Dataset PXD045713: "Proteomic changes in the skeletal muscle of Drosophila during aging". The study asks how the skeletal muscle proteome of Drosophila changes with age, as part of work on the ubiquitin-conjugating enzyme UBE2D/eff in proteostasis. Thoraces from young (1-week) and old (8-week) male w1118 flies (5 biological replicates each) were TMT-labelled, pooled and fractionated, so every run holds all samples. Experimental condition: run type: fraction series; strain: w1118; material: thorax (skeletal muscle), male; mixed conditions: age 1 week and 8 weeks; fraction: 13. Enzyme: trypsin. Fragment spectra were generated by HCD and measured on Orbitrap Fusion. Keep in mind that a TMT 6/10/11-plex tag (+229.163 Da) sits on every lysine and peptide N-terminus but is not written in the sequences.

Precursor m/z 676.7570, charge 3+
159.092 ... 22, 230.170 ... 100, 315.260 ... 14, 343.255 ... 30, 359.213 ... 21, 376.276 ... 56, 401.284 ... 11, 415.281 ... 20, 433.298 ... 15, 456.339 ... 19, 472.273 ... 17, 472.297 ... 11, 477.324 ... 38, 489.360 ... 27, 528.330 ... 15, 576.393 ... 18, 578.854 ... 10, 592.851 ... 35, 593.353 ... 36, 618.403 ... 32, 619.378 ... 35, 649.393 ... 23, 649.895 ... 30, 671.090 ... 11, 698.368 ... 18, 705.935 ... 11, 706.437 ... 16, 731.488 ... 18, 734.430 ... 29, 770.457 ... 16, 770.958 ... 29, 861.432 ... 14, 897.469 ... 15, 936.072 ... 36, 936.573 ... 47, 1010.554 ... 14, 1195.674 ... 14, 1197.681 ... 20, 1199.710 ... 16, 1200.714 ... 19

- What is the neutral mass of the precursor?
  Evaluating 3 × (m/z − 1.00728) gives 2027.249 Da.

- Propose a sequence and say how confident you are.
  ELKPEELIEIK (prob. 0.99)

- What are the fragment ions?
  376.276 (y1), 489.360 (y2), 618.403 (y3), 731.488 (y4), 1199.710 (y8), 359.213 (b1), 472.297 (b2), 415.281 (b3++), 528.330 (b5++), 592.851 (b6++), 649.393 (b7++), 705.935 (b8++), 770.457 (b9++), 230.170 (whole tag), 593.353 (b6++ M+1), 649.895 (b7++ M+1), 706.437 (b8++ M+1), 1200.714 (y8 M+1)